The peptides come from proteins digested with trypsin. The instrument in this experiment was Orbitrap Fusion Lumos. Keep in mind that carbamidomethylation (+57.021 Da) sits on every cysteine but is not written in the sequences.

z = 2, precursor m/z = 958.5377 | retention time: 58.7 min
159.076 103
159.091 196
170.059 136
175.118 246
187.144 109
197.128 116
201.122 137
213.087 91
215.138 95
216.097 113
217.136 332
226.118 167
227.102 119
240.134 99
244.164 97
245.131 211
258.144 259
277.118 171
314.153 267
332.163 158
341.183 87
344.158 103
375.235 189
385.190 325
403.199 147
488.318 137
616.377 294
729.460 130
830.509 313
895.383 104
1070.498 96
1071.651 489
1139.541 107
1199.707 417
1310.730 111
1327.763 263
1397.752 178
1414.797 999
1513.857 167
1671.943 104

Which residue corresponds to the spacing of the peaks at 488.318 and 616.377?
The gap comes to 128.059. The residue that fits is glutamine (Q), residue mass 128.059.

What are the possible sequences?
MLSAVSQQIQTIQLSLR, 0.99

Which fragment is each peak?
ion	m/z
internal SA	159.076
y1	175.118
internal TI-CO	187.144
internal TI-H2O	197.128
internal LS	201.122
internal TI	215.138
internal SQ	216.097
a2	217.136
internal SAV-H2O	240.134
b2	245.131
internal SAV	258.144
b3-H2O	314.153
b3	332.163
internal SQQ	344.158
y3	375.235
b4-H2O	385.190
b4	403.199
y4	488.318
y5	616.377
y6	729.460
y7	830.509
y9	1071.651
y10	1199.707
y11-NH3	1310.730
y11	1327.763
y12	1414.797
y13	1513.857
y15	1671.943

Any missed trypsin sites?
None present.